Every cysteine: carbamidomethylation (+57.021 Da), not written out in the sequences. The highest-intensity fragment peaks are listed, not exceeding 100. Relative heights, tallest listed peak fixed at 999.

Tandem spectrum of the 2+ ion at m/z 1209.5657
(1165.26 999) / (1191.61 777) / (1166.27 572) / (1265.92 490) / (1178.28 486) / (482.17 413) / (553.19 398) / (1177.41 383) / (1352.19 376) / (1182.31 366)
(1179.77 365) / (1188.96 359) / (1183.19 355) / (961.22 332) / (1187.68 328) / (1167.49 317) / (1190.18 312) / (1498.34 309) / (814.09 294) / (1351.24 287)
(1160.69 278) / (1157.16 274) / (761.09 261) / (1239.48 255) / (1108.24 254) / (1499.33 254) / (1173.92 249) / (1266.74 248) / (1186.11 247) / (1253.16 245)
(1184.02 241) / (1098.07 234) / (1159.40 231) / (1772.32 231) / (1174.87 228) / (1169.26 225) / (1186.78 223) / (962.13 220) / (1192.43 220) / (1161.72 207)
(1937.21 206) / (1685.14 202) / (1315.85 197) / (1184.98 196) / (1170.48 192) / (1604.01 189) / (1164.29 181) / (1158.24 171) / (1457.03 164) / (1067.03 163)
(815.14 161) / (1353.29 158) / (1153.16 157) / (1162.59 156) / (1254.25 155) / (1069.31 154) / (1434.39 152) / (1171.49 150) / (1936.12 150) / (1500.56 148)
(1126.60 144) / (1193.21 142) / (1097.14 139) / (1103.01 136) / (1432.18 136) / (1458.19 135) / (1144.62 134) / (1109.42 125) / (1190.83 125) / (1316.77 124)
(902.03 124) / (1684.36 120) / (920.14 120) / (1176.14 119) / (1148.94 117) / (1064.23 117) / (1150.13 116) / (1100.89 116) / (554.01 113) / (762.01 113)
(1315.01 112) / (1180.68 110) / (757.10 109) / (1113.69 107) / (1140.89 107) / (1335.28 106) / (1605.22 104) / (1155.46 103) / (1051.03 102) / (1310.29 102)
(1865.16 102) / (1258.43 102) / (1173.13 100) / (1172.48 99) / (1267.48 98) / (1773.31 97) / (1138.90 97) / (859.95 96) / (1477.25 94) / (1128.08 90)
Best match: LM[Oxidation]ADAESGEFWGFFGGFAPLPR
Assignment confidence: near certain
Modifications: oxidation on M2
Chemical formula: C114H156N26O31S
Theoretical neutral mass: 2417.1151 Da
Precursor mass error: +0.7 ppm
Intensity explained: 28%
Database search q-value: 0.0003
Residues whose order the peaks leave open: L1-S7, G8-E9, G16-F17, P19-R22
Fragment matches: 482.17 = y4+ | 553.19 = y5+ | 554.01 = y5+ isotope | 757.10 = y7+ | 814.09 = y8+ | 815.14 = y8+ isotope | 902.03 = b9-H2O+ | 920.14 = b9+ | 961.22 = y9+ | 962.13 = y9+ isotope | 1067.03 = b10+ | 1108.24 = y10+ | 1109.42 = y10+ isotope | 1165.26 = y11+ | 1166.27 = y11+ isotope | 1253.16 = b11+ | 1254.25 = b11+ isotope | 1310.29 = b12+ | 1351.24 = y12+ | 1498.34 = y13+ | 1499.33 = y13+ isotope | 1684.36 = y15+

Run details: Proteins were digested with trypsin. Ions fragmented via CID. MS2 resolution: low (0.5 m/z tolerance).